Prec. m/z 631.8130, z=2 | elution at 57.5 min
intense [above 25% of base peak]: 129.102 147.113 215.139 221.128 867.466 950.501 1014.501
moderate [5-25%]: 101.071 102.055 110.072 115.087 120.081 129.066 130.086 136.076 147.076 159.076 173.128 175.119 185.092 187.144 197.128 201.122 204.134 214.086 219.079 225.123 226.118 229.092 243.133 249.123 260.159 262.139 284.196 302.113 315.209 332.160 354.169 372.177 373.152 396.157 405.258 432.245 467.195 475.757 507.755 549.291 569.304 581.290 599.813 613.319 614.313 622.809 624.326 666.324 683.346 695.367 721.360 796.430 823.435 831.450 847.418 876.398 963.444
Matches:
#1 TFM(ox)ALNHGLDK (99%)
Formula: C55H87N15O17S
Calculated mass: 1261.6125 Da
Error: -0.8 ppm
Intensity explained: 58%
Bonds covered: 9 of 10
Protein: Stromal interaction molecule 1 (Stim1, P70302)
Species: Mus musculus
Precursor neutral mass: 1261.611 Da
Peak assignments: imm. H (110.072), imm. F (120.081), y1-H2O (129.102), y1-NH3 (130.086), y1 (147.113), int(M(ox)A) (219.079), a2 (221.128), b2 (249.123), y2 (262.139), b3-CH4SO (332.160), b3 (396.157), y4 (432.245), b4 (467.195), y9-CH4SO^2 (475.757), y9^2 (507.755), y10-CH4SO^2 (549.291), y5 (569.304), y10^2 (581.290), p-CH4SO^2 (599.813), p-H2O^2 (622.809), y6-NH3 (666.324), y6 (683.346), y7 (796.430), y8 (867.466), y9-CH4SO (950.501), y9 (1014.501)

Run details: The material is from Mus musculus. The sample: genotype: wild type; material: lung; extract: integral membrane fraction (carbonate-extracted); time: adult. Protease for the digest: trypsin.